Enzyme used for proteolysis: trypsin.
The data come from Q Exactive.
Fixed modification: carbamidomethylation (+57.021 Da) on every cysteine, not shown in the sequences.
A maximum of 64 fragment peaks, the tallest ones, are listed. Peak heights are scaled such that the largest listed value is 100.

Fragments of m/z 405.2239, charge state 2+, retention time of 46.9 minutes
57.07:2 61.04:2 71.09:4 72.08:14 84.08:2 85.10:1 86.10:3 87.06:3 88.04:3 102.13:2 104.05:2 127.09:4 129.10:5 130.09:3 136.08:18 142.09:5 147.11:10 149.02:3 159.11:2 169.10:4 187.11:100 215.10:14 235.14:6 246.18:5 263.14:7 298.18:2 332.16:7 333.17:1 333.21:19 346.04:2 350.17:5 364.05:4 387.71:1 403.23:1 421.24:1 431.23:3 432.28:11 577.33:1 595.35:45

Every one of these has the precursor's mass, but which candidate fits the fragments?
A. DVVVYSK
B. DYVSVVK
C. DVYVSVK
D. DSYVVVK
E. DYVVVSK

Choice C, DVYVSVK. Count the b and y ions that match: 4 for A, 3 for B, 7 for C, 2 for D and 3 for E.

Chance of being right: 99%
Ions assigned: [(187.11, "a2+"), (595.35, "y5+"), (333.21, "y3+"), (136.08, "imm. Y"), (72.08, "imm. V"), (215.10, "b2+"), (432.28, "y4+"), (147.11, "y1+"), (263.14, "internal-VY"), (235.14, "internal-VY-CO"), (246.18, "y2+"), (350.17, "a3+"), (129.10, "y1-H2O+"), (88.04, "a1+"), (130.09, "y1-NH3+"), (84.08, "imm. K-NH3"), (298.18, "y5++"), (577.33, "y5-H2O+")]